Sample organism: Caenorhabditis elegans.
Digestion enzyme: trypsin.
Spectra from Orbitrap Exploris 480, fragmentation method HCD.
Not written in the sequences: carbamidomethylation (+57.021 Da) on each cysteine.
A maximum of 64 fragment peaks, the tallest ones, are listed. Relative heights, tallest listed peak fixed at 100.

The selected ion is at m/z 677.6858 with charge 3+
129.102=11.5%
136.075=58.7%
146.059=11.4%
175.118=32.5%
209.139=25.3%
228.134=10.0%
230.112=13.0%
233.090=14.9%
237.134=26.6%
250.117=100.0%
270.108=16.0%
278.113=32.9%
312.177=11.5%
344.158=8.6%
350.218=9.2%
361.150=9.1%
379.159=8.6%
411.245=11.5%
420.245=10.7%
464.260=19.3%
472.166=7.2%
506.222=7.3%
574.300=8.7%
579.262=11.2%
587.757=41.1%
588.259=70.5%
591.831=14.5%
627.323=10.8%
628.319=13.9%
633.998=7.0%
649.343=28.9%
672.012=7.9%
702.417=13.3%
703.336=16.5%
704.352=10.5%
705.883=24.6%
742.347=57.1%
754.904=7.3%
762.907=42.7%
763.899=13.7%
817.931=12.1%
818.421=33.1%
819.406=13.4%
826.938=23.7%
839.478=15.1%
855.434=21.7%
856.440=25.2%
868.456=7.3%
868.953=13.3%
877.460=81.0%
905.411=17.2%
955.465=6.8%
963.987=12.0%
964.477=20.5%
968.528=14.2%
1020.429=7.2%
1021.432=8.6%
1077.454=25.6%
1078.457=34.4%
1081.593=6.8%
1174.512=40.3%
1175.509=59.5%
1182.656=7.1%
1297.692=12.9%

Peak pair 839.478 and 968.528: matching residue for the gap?
The difference is 129.050, which corresponds to glutamate (E), residue mass 129.043.

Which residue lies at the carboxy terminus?
Residue: arginine (R).

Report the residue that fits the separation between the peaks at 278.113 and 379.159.
Measured gap 101.046 versus residue mass 101.048: a match to threonine (T).

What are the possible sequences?
NYTQNIDTLEHQTGIKR
Probability correct: 0.90
Could also be: none

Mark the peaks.
175.118 (y1) | 702.417 (y6) | 839.478 (y7) | 420.245 (y7^2+) | 968.528 (y8) | 1081.593 (y9) | 1182.656 (y10) | 591.831 (y10^2+) | 1297.692 (y11) | 649.343 (y11^2+) | 705.883 (y12^2+) | 762.907 (y13^2+) | 826.938 (y14^2+) | 877.460 (y15^2+) | 278.113 (b2) | 379.159 (b3) | 411.245 (y7-18^2+) | 817.931 (y14-18^2+) | 818.421 (y14-17^2+) | 868.456 (y15-18^2+) | 868.953 (y15-17^2+) | 361.150 (b3-18) | 1175.509 (b10-17) | 250.117 (a2) | 672.012 (parent-17^3+) | 228.134 (internal-NI) | 230.112 (internal-TQ) | 344.158 (internal-TQN) | 136.075 (immonium Y)

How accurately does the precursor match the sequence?
m/z (calc) = 677.6800; error = +8.6 ppm.